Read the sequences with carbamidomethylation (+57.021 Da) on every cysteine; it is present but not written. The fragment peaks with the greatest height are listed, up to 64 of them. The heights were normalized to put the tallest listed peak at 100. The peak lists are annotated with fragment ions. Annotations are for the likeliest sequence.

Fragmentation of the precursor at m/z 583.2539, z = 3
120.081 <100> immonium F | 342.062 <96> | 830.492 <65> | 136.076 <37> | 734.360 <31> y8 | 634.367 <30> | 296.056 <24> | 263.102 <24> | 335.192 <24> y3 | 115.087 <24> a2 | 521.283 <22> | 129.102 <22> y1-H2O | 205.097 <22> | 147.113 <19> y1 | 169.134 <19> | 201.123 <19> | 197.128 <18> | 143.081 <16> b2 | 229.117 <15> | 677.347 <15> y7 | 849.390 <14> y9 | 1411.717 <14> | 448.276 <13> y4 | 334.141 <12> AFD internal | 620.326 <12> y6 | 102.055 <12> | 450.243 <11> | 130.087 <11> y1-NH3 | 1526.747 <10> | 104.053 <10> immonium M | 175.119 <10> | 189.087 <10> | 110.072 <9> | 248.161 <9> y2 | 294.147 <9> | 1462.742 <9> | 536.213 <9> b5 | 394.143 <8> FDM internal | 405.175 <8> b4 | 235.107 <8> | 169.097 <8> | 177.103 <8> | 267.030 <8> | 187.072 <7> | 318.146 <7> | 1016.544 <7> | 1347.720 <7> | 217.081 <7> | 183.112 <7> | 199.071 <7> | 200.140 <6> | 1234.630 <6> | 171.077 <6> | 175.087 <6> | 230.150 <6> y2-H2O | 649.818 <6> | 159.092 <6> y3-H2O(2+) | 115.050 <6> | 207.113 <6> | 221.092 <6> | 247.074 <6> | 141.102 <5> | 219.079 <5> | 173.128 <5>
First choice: AAFDMFDTDGGGDISTK
Certainty: 0.99
Also possible: none in contention
PTMs: none; Formula: C74H110N18O29S; Calculated mass: 1746.7407 Da; Explained intensity: 37%; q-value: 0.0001; Measured neutral mass: 1746.740 Da; Stretches of unproven order: F3-D4, F6-T8, G12-D13

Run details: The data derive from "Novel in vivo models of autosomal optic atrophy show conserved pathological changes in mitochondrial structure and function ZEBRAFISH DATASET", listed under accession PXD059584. The sample under study is from Danio rerio. Recorded for this sample: material: larval heads. Protein cleavage by trypsin. Measured on Q Exactive. Fragments with a clear isotope pattern were recalculated as singly charged ions.